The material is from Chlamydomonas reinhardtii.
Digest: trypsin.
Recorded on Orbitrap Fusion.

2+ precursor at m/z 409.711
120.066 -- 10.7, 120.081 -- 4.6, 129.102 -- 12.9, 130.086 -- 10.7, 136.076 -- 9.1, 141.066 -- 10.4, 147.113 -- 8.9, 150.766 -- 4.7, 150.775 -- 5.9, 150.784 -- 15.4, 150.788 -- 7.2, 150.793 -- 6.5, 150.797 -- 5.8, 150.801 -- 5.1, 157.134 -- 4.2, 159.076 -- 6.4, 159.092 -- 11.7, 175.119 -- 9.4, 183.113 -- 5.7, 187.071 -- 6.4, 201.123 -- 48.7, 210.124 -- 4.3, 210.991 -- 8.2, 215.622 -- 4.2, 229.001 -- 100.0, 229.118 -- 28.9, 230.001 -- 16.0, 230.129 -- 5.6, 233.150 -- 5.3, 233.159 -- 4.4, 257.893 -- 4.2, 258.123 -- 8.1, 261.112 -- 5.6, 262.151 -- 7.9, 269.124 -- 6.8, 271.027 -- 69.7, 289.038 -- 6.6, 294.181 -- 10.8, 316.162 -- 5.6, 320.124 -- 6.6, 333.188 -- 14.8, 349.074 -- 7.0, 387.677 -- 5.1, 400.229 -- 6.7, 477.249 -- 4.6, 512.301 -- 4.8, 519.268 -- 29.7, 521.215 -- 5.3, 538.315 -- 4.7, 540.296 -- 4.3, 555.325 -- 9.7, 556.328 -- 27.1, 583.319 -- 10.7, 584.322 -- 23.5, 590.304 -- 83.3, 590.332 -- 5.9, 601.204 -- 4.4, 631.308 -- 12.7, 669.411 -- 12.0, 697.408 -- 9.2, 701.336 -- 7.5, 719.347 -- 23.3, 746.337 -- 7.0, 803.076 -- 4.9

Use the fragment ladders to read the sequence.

The precursor m/z of 409.711 at charge 2+ translates to a neutral mass of 817.407 Da.

The y series goes from the C-terminus, and its starting value is water plus a proton (19.018):
y1 175.119: +156.101 = R
y2 262.151: +87.032 = S
y3 333.188: +71.037 = A
y4 519.268: +186.080 = W
y5 590.304: +71.036 = A
y6 719.347: +129.043 = E
The last y ion falls 99.07 short of MH+, which corresponds to V

Peptide: VEAWASR | calculated mass: 817.408 Da.

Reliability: 0.99
Assignments: y(5) (590.304); a(2) (201.123); y(4) (519.268); b(2) (229.118); y(6) (719.347); y(3) (333.188); Imm-W (159.092); y(1) (175.119); y(2) (262.151); y(6)-H2O (701.336); y(3)-NH3 (316.162)